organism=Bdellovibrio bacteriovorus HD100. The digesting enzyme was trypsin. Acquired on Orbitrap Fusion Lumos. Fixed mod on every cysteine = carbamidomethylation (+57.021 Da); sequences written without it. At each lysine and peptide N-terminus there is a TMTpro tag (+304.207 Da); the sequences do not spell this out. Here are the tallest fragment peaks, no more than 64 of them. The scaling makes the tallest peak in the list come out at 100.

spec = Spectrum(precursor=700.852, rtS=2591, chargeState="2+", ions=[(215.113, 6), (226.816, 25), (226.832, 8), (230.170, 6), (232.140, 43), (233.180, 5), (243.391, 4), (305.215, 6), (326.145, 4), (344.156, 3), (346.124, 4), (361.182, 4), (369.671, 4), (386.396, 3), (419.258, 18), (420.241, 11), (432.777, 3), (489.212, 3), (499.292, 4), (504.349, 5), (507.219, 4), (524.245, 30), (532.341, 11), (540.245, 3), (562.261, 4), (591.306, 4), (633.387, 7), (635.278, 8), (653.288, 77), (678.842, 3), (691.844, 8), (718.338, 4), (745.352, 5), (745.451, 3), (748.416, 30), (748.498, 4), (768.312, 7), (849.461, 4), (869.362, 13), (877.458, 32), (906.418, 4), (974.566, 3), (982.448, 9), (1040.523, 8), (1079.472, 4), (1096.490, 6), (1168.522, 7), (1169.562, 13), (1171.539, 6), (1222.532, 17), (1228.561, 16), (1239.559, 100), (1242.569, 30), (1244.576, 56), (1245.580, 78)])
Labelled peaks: 653.29 = y5+, 232.14 = y2+, 877.46 = b5+, 748.42 = b4+, 524.25 = y4+, 419.26 = b1+, 1169.56 = b7+, 869.36 = y7+, 532.34 = b2+, 982.45 = y8+, 1040.52 = b6+, 635.28 = y5-H2O+, 691.84 = precursor-H2O++, 633.39 = b3+, 768.31 = y6+, 305.22 = cleaved tag, 215.11 = y2-NH3+, 504.35 = a2+, 346.12 = internal-TDE, 361.18 = y3+, 849.46 = a5+, 507.22 = y4-NH3+, 344.16 = y3-NH3+
Shortlist: {"NITDEYEGR": 0.99}
Modified residues: only the fixed ones
Calculated mass: 1399.6904 Da
Share of listed intensity explained: 44%
Bond coverage: 7 of 8
Protein match: Hypthetical protein (Bd2100, Q6MLB4)
Residues: 51-59
Neutral mass: 1399.689 Da
Stretches of unproven order: G8-R9